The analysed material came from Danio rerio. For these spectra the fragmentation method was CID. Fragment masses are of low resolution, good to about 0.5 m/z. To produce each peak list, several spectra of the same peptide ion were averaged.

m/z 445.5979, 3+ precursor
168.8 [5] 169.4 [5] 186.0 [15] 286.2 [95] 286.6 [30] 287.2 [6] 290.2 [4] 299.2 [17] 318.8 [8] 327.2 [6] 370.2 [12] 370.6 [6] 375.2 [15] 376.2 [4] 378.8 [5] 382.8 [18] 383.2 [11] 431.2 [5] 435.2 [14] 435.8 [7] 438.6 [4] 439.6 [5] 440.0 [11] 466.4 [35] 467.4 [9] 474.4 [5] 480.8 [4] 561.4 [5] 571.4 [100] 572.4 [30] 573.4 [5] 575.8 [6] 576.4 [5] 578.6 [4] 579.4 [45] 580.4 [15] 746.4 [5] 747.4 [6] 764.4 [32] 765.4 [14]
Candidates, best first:
1. SPPALLGQPVTVR: 0.99
Molecular formula: C60H103N17O17
Calculated mass: 1333.7718 Da
Intensity explained: 77%
Bonds covered: 7 of 12
Labelled peaks:
| m/z | ion |
|---|---|
| 571.4 | y5 |
| 286.2 | y5++ |
| 579.4 | b6 |
| 466.4 | b5 |
| 764.4 | b8 |
| 572.4 | y5 iso1 |
| 382.8 | b8++ |
| 580.4 | b6 iso1 |
| 375.2 | y3 |
| 765.4 | b8 iso1 |
| 435.2 | y8++ |
| 370.2 | y7-NH3++ or y7-H2O++ |
| 440.0 | parent-H2O+++ |
| 467.4 | b5 iso1 |
| 318.8 | b7++ |
| 575.8 | y11++ |
| 474.4 | y4 |
| 378.8 | y7++ |
| 561.4 | b6-H2O |
| 480.8 | b10++ |
| 290.2 | b6++ |
| 376.2 | y3 iso1 |